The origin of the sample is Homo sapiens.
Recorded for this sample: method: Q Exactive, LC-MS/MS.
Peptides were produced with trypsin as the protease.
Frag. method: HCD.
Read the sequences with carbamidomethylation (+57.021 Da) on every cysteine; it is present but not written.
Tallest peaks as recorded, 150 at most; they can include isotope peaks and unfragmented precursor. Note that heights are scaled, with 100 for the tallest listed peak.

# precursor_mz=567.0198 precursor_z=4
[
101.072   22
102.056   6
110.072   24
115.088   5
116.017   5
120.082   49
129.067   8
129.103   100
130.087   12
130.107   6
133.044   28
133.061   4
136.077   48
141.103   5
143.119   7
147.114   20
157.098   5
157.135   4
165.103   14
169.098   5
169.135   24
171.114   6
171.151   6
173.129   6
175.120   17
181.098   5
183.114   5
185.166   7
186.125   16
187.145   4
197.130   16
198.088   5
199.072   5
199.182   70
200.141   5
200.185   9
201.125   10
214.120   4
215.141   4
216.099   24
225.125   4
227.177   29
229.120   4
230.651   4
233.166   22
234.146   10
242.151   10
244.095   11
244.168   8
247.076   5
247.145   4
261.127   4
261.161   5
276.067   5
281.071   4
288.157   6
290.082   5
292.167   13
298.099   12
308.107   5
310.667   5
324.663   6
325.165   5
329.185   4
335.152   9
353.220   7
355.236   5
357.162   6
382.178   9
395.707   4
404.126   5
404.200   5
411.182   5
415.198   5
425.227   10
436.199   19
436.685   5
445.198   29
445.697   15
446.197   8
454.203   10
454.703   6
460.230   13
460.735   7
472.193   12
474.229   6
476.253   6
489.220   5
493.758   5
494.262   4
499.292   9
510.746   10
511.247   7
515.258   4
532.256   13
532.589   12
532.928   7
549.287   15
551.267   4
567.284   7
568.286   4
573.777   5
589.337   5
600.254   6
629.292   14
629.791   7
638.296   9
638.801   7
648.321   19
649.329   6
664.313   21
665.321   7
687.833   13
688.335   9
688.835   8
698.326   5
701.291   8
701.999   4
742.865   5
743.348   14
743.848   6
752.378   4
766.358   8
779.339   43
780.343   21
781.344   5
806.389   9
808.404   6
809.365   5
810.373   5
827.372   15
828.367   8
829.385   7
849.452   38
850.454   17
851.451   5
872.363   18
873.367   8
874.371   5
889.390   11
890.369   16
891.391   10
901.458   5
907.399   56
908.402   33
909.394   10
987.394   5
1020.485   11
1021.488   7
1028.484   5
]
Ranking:
* YKPVCN[+0.9840]QVECHPYLNQSK [0.85]
* YKPVCNQ[+0.9840]VECHPYLNQSK [0.15]
The fragments leave the site open.
Modifications: deamidation on N6
Calculated monoisotopic mass: 2264.0354 Da
Intensity explained: 32%
Taxon: Homo sapiens
Measured neutral mass: 2264.050 Da
Interpreted peaks (top candidate): imm. Q (101.072), imm. E (102.056), imm. H (110.072), y1-H2O+ (129.103), y1-NH3+ (130.087), y1-H2O+ M+1 (130.107), imm. C(cam) (133.044), imm. Y (136.077), y1+ (147.114), y2+ (234.146), b2+ (292.167), b5++ (324.663), b5++ M+1 (325.165), int PVC (357.162), b6++ (382.178), int CN[+0.9840]Q (404.126), y7++ (425.227), y4+ (476.253), y8++ (493.758), y8++ M+1 (494.262), b9-H2O++ (551.267), y9++ (573.777), y5+ (589.337), y10-H2O++ (629.292), y10-H2O++ M+1 (629.791), y10++ (638.296), y10++ M+1 (638.801), b5+ (648.321), b5+ M+1 (649.329), y11++ (687.833), y11++ M+1 (688.335), y11++ M+2 (688.835), y12-H2O++ (742.865), y12-NH3++ (743.348), y12-NH3++ M+1 (743.848), y13++ (809.365), y7+ (849.452), y7+ M+1 (850.454), y7+ M+2 (851.451), y14++ (889.390)